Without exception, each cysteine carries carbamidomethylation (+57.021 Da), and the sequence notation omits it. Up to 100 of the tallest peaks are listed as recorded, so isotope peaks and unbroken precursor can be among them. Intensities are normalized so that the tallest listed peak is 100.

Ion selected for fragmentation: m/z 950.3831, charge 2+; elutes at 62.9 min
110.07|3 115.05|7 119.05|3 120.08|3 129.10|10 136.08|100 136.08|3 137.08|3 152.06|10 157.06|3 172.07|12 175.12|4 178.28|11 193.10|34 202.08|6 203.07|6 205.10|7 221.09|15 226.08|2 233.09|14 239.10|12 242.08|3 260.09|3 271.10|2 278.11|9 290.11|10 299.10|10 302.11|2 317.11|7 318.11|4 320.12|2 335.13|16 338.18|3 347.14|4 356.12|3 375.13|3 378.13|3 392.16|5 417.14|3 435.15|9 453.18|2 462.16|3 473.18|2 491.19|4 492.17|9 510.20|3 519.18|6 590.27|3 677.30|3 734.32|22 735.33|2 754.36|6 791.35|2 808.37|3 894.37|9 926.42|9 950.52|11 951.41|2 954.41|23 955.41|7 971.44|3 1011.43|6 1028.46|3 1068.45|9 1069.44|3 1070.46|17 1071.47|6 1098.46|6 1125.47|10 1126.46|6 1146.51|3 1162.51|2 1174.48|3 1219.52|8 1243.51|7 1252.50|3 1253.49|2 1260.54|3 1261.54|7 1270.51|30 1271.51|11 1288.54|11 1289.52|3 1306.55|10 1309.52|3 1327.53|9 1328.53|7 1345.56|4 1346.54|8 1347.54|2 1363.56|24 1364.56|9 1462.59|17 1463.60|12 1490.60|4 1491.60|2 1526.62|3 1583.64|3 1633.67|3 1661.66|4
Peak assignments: y2 +YG 239.10, y12 1219.52, y13 +S 1306.55, y14 +G 1363.56, y15 +Y 1526.62, y16 +G 1583.64, b2 +GG 115.05, b3 +S 202.08, b4 +D 317.11, b10 894.37, b12 +GF 1098.46, b14 +GD 1270.51, b15 +G 1327.53, b16 +Y 1490.60, b18 +NG 1661.66, y2-H2O 221.09, y3-H2O 278.11, y4-H2O 392.16, y13-H2O 1288.54, y13-NH3 1289.52, y14-H2O 1345.56, y14-NH3 1346.54, b4-H2O 299.10, b5-H2O 356.12, b6-H2O 519.18, b14-H2O 1252.50, b14-NH3 1253.49, b15-H2O 1309.52, a12 1070.46, a16 1462.59, a18 1633.67, internal NG 172.07, internal SD 203.07, internal GF 205.10, internal GSD-H2O 242.08, internal GSD 260.09, internal FGD 320.12, internal GYN 335.13, F immonium 120.08, Y immonium 136.08, Y immonium iso1 137.08, a12 iso1 1071.47, b14 iso1 1271.51, b15 iso1 1328.53, y14-NH3 iso1 1347.54, y14 iso1 1364.56, a16 iso1 1463.60, b16 iso1 1491.60
Hits:
* GGSDGYGSGRGFGDGYNGYG	99%
Modified residues: none | Molecular formula: C80H106N24O31 | Calculated monoisotopic mass: 1898.7456 Da | Mass error: +3.2 ppm | From protein: Heterogeneous nuclear ribonucleoproteins A2/B1 (Hnrnpa2b1, O88569) | Residues: 229-248 | Protein's organism: Mus musculus | Neutral mass: 1898.752 Da | Termini: one end was not made by the enzyme | Residues whose order the peaks leave open: G9-R10, G11-F12, G13-D14, N17-G18, Y19-G20

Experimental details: The sample under study is from Mus musculus. Proteolysis was carried out with trypsin. Instrument: LTQ Orbitrap (fragmentation by HCD).